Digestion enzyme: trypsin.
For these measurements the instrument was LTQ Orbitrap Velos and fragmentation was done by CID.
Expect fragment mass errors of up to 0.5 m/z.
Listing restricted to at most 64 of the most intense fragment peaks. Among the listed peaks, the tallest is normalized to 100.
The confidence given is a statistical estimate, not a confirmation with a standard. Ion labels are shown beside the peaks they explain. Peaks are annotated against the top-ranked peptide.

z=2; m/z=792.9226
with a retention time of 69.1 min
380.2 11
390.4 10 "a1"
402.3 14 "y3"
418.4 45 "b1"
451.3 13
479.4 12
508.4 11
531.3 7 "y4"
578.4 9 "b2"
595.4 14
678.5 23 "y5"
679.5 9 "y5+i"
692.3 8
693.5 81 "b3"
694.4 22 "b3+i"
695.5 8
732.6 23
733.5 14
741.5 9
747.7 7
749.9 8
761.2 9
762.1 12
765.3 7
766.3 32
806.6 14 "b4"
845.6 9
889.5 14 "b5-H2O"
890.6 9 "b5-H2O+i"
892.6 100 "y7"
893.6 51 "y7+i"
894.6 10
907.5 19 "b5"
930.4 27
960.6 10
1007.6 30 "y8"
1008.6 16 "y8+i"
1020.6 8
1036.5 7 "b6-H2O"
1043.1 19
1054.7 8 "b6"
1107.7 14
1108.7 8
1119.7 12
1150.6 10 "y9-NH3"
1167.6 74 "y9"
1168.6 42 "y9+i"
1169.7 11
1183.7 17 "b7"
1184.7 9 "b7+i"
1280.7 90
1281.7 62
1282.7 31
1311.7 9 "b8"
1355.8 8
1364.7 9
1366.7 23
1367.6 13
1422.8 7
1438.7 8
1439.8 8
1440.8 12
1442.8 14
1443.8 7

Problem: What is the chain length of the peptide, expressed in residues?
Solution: Its length is 10 residues.

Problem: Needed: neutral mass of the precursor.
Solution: Multiplying (m/z − 1.00728) by 2 gives a neutral mass of 1583.831 Da.

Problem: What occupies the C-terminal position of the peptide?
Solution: Residue: arginine (R).

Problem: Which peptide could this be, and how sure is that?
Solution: [+304.2054]-LC[+57.0215]DLTFEQVR
Confidence: confident
Could also be: none in contention

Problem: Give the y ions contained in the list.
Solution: y3, y4, y5, y7, y8 and y9.

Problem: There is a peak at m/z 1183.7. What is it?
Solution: The peak at m/z 1183.7 belongs to b7, i.e. the first 7 residues (LCDLTFE), charge 1+.

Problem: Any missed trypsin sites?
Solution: None.

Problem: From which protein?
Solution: Glycerophosphodiester phosphodiesterase 1 (Gde1, Q9JL55, Rattus norvegicus), residues 126 to 135 (shared; other genes: 1).